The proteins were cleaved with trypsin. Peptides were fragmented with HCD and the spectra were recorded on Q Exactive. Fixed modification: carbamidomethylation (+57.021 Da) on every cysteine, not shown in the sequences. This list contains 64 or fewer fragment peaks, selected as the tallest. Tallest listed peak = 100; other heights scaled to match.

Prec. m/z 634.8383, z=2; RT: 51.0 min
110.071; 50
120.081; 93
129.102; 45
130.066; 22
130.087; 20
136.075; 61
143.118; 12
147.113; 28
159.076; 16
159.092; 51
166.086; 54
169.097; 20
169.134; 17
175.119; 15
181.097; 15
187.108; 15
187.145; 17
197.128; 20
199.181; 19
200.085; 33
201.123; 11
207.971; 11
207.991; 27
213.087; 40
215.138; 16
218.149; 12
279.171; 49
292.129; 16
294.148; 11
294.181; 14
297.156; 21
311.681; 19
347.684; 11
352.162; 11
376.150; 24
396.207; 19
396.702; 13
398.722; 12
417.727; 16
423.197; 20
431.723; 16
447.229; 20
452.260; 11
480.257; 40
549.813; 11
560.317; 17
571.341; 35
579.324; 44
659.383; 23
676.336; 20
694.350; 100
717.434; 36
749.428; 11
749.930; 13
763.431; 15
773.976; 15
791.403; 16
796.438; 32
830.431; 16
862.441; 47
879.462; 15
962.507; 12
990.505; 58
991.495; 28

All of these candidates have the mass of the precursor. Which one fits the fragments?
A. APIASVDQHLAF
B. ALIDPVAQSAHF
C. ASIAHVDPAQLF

Answer: C, ASIAHVDPAQLF.

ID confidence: near certain
Marked peaks: 110.071 [immonium H], 120.081 [immonium F], 159.076 [b2], 166.086 [y1], 279.171 [y2], 297.156 [int PAQ], 347.684 [b7^2], 352.162 [int HVD], 396.207 [b8^2], 423.197 [int AHVD], 431.723 [b9^2], 452.260 [a5], 480.257 [b5], 579.324 [b6], 676.336 [b7-H2O], 694.350 [b7], 791.403 [b8], 862.441 [b9], 962.507 [a10], 990.505 [b10]